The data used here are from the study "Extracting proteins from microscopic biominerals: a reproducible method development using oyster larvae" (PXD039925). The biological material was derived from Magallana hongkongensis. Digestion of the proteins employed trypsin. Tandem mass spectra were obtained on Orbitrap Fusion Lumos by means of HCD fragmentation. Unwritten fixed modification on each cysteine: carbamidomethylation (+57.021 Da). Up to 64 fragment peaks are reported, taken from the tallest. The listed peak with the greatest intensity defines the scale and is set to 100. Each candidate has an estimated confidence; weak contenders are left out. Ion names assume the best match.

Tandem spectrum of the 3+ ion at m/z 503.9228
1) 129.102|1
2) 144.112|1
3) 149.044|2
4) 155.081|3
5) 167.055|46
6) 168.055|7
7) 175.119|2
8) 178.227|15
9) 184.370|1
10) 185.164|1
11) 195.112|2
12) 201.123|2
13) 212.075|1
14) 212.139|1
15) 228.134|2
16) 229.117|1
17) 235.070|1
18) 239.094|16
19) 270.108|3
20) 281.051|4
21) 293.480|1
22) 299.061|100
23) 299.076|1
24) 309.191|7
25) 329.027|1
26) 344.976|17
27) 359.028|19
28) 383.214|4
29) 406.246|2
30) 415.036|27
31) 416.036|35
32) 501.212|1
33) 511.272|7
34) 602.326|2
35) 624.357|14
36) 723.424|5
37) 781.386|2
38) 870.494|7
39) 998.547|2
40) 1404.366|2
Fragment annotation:
m/z 175.119: y1
m/z 383.214: y3
m/z 511.272: y4
m/z 624.357: y5
m/z 723.424: y6
m/z 870.494: y7
m/z 998.547: y8
m/z 155.081: b2
m/z 270.108: b3
Proposed sequence: GPDGNAQFVIQHAR
Reliability: 90%
Intensity explained: 13%; Precursor neutral mass: 1508.747 Da; Residues the ladder does not order: G1-P2, G4-A6, H12-A13